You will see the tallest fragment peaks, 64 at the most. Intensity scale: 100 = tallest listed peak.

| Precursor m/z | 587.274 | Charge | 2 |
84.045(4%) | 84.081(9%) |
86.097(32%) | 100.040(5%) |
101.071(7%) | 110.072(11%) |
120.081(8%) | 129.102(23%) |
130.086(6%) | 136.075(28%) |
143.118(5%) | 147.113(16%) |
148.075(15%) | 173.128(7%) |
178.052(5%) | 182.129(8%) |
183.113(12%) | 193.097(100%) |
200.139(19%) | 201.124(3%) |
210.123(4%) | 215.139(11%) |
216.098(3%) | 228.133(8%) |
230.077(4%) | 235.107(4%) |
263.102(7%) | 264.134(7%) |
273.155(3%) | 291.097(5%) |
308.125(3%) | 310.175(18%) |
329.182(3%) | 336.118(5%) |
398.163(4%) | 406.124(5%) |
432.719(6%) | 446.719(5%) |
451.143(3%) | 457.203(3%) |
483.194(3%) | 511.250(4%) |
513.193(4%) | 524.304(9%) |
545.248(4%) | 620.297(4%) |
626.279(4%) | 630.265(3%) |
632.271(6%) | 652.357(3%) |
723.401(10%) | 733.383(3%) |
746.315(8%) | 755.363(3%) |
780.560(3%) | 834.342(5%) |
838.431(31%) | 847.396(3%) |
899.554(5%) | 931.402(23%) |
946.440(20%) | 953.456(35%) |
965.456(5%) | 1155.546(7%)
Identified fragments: y1 +K at 147.113, y2 +Y at 310.175, y4 +TI at 524.304, y5 +Q at 652.357, y6 +A at 723.401, y7 +D at 838.431, y8 +D at 953.456, b2 +[+57.0215]-YD at 336.118, b3 +D at 451.143, y1-H2O at 129.102, y1-NH3 at 130.086, a1 at 193.097, a2 at 308.125, int. TI at 215.139, immonium Q-NH3 at 84.045, immonium K-NH3 at 84.081, immonium L/I at 86.097, immonium Q at 101.071, immonium Y at 136.075
Interpretation: [+57.0215]-YDDAQTIYK
Chance of being right: 60%
Other candidates: YD[+57.0215]DAQTIYK (20%)
Measured neutral mass: 1172.533 Da

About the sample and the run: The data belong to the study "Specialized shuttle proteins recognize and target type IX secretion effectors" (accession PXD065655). In terms of species, the sample is from Flavobacterium johnsoniae. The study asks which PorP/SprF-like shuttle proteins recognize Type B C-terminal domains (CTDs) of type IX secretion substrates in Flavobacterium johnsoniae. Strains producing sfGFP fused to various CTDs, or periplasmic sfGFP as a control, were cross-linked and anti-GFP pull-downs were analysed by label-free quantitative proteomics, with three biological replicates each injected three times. Sample conditions: strain: CJ1827 (streptomycin-resistant derivative of ATCC 17061); material: cell lysate; medium: Casitone Yeast Extract (CYE); extract: anti-GFP co-immunoprecipitation after DSSO cross-linking. Proteins were digested with trypsin. MS used: Q Exactive Plus. Note that fragments of known charge are reported as if singly charged.